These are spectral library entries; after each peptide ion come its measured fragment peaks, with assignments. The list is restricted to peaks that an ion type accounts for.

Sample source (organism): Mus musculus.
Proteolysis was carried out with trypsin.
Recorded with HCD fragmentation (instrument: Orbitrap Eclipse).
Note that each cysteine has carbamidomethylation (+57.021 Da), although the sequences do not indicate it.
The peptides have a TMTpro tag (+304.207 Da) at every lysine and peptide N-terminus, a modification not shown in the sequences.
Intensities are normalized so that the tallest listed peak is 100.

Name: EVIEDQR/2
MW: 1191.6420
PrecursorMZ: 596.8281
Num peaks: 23
157.108 1 y1-H2O
158.092 3 y1-NH3
175.119 12 y1
244.093 1 internal-DQ
285.167 5 y2-H2O
286.151 10 y2-NH3
303.177 100 y2
305.214 2 tag ion
401.178 2 y3-NH3
406.262 2 a1
418.204 6 y3
434.257 13 b1
505.330 3 a2
530.220 1 y4-NH3
533.325 15 b2
547.246 1 y4
618.414 1 a3
646.408 9 b3
660.330 2 y5
747.456 1 a4
759.398 6 y6
775.451 8 b4
890.477 31 b5
Posterior probability: 98%